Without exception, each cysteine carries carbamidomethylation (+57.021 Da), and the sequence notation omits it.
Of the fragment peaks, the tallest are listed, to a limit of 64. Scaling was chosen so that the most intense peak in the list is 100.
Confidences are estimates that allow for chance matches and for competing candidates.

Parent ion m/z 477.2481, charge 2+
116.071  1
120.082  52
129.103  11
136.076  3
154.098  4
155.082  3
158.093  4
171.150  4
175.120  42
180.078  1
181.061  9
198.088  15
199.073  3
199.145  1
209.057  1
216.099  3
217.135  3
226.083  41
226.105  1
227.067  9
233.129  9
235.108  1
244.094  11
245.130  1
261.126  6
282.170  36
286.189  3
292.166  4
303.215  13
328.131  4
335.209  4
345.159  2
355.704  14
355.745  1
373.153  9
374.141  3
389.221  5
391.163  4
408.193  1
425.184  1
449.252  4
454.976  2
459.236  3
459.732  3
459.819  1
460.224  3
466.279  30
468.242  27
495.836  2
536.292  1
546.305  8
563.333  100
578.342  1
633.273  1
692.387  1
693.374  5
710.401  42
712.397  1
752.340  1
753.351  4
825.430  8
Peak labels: 175.120 y1 +R, 303.215 y2 +K, 466.279 y3 +Y, 563.333 y4 +P, 282.170 y4^2+, 710.401 y5 +F, 355.704 y5^2+, 825.430 y6 +D, 244.094 b2 +QD, 391.163 b3 +F, 158.093 y1-NH3, 286.189 y2-NH3, 449.252 y3-NH3, 546.305 y4-NH3, 693.374 y5-NH3, 226.083 b2-H2O, 227.067 b2-NH3, 373.153 b3-H2O, 374.141 b3-NH3, 633.273 b5-H2O, 216.099 a2, 468.242 p-H2O^2+, 217.135 internal-FP-CO, 233.129 internal-PY-CO, 245.130 internal-FP, 261.126 internal-PY, 292.166 internal-YK, 389.221 internal-PYK, 408.193 internal-FPY, 536.292 internal-FPYK, 120.082 imm(F), 136.076 imm(Y)
What it could be:
  QDFPYKR (0.99)
PTMs: none
Chemical formula: C44H64N12O12
Theoretical neutral mass: 952.4767 Da
Precursor error: +5.2 ppm
Cleavages seen: 6 of 6
Taxon: Homo sapiens

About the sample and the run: Origin (species): Homo sapiens. Fragmentation: HCD.